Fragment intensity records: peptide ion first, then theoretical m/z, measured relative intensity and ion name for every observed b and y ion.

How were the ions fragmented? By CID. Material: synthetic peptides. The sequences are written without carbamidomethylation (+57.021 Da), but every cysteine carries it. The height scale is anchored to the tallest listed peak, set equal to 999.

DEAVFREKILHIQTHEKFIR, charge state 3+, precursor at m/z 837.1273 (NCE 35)
245.0768 [59] b2
288.2030 [29] y2
316.1139 [118] b3
415.1823 [59] b4
435.2714 [118] y3
465.7614 [59] y7^2
529.7907 [29] y8^2
544.7904 [88] b9^2
563.3664 [411] y4
586.3328 [323] y9^2
654.8622 [441] y10^2
669.8619 [470] b11^2
692.4090 [235] y5
711.4042 [235] y11^2
718.3519 [118] b6
726.4039 [794] b12^2
767.9463 [176] y12^2
790.4332 [294] b13^2
829.4679 [294] y6
847.3945 [88] b7
896.5151 [118] y14^2
909.4865 [176] b15^2
930.5156 [588] y7
974.5656 [441] y15^2
975.4894 [323] b8
1038.0553 [118] b17^2
1048.0999 [59] y16^2
1058.5741 [999] y8
1088.5735 [176] b9
1097.6340 [88] y17^2
1111.5895 [88] b18^2
1168.1315 [294] b19^2
1171.6582 [470] y9
1201.6576 [264] b10
1308.7172 [118] y10
1338.7164 [176] b11
1421.8011 [29] y11
1451.8005 [29] b12

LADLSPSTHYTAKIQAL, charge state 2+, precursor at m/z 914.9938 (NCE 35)
300.1554 [90] b3
331.1976 [40] y3
413.2395 [80] b4
444.2816 [20] y4
454.2660 [40] y8^2
461.7351 [20] b9^2
500.2715 [220] b5
543.2667 [20] b10^2
572.3766 [160] y5
573.3193 [130] y10^2
593.7906 [10] b11^2
597.3243 [30] b6
616.8353 [10] y11^2
643.4138 [120] y6
665.3617 [420] y12^2
684.3563 [20] b7
693.3566 [90] b13^2
708.8777 [260] y13^2
744.4614 [180] y7
749.8986 [310] b14^2
765.4197 [569] y14^2
785.4039 [140] b8
813.9279 [779] b15^2
822.9332 [300] y15^2
849.4465 [999] b16^2
858.4518 [120] y16^2
907.5247 [320] y8
922.4629 [20] b9
1044.5836 [150] y9
1085.5262 [260] b10
1145.6313 [70] y10
1186.5739 [230] b11
1232.6633 [60] y11
1257.6110 [370] b12
1329.7162 [789] y12
1385.7059 [240] b13
1416.7482 [170] y13
1498.7900 [190] b14

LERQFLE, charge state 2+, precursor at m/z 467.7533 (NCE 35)
148.0604 [270] y1
243.1339 [90] b2
261.1445 [250] y2
337.6847 [90] b5^2
346.6899 [10] y5^2
394.2267 [539] b6^2
399.2350 [90] b3
408.2129 [50] y3
411.2112 [110] y6^2
527.2936 [110] b4
536.2715 [30] y4
674.3621 [480] b5
692.3726 [220] y5
787.4461 [999] b6
821.4152 [30] y6

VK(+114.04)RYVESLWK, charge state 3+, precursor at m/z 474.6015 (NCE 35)
147.1128 [40] y1
249.6610 [20] b3^2
331.6790 [80] y5^2
333.1921 [90] y2
342.2136 [20] b2
381.2133 [320] y6^2
445.2481 [180] b6^2
446.2762 [50] y3
462.7449 [240] y7^2
488.7642 [30] b7^2
498.3147 [70] b3
533.3082 [230] y4
540.7955 [400] y8^2
545.3062 [200] b8^2
638.3458 [180] b9^2
662.3508 [999] y5
760.4464 [40] b5
761.4192 [70] y6
889.4890 [10] b6
924.4825 [10] y7
976.5211 [10] b7
1089.6051 [40] b8